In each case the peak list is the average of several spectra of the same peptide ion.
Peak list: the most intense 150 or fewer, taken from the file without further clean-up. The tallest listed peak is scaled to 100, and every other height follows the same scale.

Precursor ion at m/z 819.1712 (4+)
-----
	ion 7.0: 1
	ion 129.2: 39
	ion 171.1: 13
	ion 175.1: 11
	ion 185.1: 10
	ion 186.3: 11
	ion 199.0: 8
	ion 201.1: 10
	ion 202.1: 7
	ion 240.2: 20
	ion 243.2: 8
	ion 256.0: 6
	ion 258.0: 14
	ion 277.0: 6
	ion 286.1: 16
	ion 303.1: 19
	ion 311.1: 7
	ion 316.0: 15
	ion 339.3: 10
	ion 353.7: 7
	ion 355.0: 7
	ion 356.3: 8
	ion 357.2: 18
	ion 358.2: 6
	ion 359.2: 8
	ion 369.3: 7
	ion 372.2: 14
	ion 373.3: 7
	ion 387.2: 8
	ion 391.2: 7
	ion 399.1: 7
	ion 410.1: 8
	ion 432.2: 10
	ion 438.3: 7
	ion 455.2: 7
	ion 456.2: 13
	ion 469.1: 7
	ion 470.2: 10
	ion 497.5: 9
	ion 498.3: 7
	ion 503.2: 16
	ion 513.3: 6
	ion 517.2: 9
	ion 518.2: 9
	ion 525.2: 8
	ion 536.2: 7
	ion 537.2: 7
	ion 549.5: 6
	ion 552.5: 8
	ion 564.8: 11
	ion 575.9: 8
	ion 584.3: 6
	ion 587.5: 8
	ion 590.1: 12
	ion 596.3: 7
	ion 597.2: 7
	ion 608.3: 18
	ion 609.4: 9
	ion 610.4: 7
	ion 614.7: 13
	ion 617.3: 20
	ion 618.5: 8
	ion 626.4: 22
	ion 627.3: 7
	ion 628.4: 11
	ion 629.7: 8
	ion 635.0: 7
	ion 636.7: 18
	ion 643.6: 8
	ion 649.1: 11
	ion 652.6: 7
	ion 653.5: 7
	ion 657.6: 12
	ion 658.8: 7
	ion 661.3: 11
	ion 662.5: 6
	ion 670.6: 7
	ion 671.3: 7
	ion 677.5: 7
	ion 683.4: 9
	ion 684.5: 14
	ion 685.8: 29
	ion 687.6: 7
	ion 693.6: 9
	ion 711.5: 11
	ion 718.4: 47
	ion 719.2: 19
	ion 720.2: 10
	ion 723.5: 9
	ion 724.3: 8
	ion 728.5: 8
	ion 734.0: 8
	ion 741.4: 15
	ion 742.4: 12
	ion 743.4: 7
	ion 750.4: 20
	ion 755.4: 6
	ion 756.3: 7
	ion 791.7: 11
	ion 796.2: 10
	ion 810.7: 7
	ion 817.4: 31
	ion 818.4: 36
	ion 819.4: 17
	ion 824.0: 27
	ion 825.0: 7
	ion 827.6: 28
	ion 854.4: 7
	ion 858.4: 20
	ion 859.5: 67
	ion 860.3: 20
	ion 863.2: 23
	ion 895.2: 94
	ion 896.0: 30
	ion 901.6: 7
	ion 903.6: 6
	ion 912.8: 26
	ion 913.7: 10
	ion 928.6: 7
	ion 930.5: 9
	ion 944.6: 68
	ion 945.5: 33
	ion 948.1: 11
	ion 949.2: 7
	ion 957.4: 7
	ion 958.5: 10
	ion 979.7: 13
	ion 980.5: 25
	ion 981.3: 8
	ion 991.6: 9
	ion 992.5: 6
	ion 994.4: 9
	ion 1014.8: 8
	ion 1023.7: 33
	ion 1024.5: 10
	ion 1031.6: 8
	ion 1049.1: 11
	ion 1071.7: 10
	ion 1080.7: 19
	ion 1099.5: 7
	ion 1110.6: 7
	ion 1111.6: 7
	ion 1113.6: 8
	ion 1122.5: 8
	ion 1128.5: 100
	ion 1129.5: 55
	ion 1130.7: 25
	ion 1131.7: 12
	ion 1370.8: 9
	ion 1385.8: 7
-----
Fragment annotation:
y1	175.1
y3	303.1
y4	432.2
y5	503.2
y6	617.3
y7	718.4
y9	930.5
y10	1031.6
y11	1128.5
y11++	564.8
y14	1370.8
y15++	750.4
y16++	824.0
y17++	859.5
y18++	895.2
y19++	944.6
y21++	1023.7
b2	258.0
b3	357.2
b5	513.3
b6	626.4
b7	741.4
b8	854.4
b11	1113.6
y3-NH3	286.1
y11-H2O	1110.6
y11-NH3	1111.6
b2-H2O	240.2
b4-H2O	438.3
b4 or b9++	456.2
b6 iso1	627.3
y7 iso1	719.2
y11 iso1	1129.5
Ranked matches: {"EKVVGIDLGTTN(+0.98)SAVAAM(+15.99)EGGKPTIVTNAEGAR": "99%"}
Molecular formula: C137H233N39O51S
Share of listed intensity explained: 39%
Bond coverage: 23 of 32

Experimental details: The sample was obtained from Zea mays. The spectra were recorded with HCD fragmentation. Fragment tolerance: 0.5 m/z.